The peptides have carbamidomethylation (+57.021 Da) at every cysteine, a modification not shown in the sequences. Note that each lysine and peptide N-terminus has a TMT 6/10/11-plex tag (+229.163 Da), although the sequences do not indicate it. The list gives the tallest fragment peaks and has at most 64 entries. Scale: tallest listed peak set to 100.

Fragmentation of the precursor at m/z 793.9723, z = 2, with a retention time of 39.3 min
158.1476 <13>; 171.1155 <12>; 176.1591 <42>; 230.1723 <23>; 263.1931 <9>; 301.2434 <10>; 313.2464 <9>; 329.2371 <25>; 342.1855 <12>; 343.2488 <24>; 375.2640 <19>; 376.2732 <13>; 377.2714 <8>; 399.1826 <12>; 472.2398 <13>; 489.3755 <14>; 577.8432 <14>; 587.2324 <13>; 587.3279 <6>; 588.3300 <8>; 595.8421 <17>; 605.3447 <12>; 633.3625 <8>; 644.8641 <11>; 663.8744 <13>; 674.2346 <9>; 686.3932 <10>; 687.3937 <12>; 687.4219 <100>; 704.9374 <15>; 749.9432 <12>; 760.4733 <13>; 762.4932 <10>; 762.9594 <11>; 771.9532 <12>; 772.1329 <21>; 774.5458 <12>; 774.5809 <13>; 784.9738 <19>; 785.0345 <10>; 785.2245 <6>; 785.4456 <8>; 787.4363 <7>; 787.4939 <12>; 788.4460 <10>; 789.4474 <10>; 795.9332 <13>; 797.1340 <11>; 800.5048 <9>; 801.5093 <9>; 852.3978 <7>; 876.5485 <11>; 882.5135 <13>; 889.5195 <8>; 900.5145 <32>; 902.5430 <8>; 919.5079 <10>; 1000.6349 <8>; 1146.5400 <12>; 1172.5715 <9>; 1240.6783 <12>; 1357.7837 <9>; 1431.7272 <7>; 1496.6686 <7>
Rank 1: VEEVTLPVDK
Posterior probability: 99%
Lower-ranked matches: none in contention
Mass error: -2.0 ppm
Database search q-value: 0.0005
Residues the ladder does not order: P7-D9
Annotated peaks: y1 +K 376.2732; y4 +PVD 687.4219; y5 +L 800.5048; y7 +VT 1000.6349; b1 +V 329.2371; b3 +EE 587.3279; b4 +V 686.3932; b5 +T 787.4363; b6 +L 900.5145; y9-H2O 1240.6783; b6-H2O 882.5135; a1 301.2434; precursor-H2O++ 784.9738; precursor-NH3++ 785.4456; y5 M+1 801.5093

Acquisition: EVs isolated from culture medium; proteins extracted with an exosome protein kit, reduced with DTT, alkylated with iodoacetamide, trypsin digested, C18 desalted, TMT labelled, HPLC fractionated, LC-MS/MS, MaxQuant. Recorded for this sample: organism: Haematococcus pluvialis; material: extracellular vesicles from culture medium; treatment: high light (350 µmol/m2/s) and sodium acetate (45 mM) stress; extract: exosome protein extraction kit, tryptic peptides; method: TMT labelling, HPLC fractionation, LC-MS/MS. enzyme=trypsin.